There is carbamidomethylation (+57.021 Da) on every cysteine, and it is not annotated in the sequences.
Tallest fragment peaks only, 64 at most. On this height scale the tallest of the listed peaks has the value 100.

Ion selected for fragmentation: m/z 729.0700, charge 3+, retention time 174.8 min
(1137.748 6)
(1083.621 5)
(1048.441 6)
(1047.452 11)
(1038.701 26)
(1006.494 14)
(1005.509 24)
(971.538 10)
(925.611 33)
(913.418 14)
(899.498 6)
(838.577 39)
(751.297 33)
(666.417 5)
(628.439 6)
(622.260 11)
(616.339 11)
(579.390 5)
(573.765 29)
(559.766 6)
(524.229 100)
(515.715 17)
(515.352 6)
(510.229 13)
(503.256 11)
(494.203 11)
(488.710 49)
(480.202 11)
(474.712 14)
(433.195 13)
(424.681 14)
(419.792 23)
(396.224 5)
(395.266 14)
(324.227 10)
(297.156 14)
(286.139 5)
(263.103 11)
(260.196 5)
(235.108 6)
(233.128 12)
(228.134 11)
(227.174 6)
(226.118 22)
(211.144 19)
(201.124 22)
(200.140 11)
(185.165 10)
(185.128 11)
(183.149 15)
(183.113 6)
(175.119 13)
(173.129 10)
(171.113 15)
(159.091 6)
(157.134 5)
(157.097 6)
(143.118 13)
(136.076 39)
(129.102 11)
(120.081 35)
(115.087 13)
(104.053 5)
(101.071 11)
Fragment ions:
y2: 260.196
y5: 515.352
y6: 628.439
y8: 838.577
y8²⁺: 419.792
y9: 925.611
y10: 1038.701
y11: 1137.748
b5: 494.203
b6: 622.260
b7: 751.297
b8²⁺: 424.681
b9²⁺: 488.710
b10: 1047.452
b10²⁺: 524.229
b11²⁺: 573.765
y1-H2O: 129.102
b9-NH3²⁺: 480.202
b10-NH3²⁺: 515.715
a2: 157.097
internal AV-CO: 143.118
internal IA-CO: 157.134
internal AV: 171.113
internal LS-CO: 173.129
internal LS-H2O: 183.113
internal PL-CO: 183.149
internal IA: 185.128
internal LS: 201.124
internal PL: 211.144
internal PQ: 226.118
internal LI: 227.174
internal PQA: 297.156
internal PLI: 324.227
internal PLIA: 395.266
internal PQAV: 396.224
internal PLIAIA: 579.390
imm Q: 101.071
First choice: PSGHDQEPQAVLSPLIAIALK isolated at M+1
Probability correct: 0.90
Modified residues: none
Elemental formula: C98H162N26O30
Calculated mass: 2183.1950 Da
Intensity explained: 66%
Bonds covered: 12 of 20
Protein: Phosphoglucomutase-like protein 5 (PGM5, Q15124)
Location: 530-550
Residues the ladder does not order: P1-D5, P14-L15, A17-A19, L20-K21

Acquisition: Source species: Homo sapiens. Sample conditions: material: prostate tissue, formalin-fixed paraffin-embedded; method: Super-SILAC spike-in standard, SAX fractionation, Q Exactive; extract: whole cell protein extract, FASP digest. Spectra were acquired by HCD fragmentation.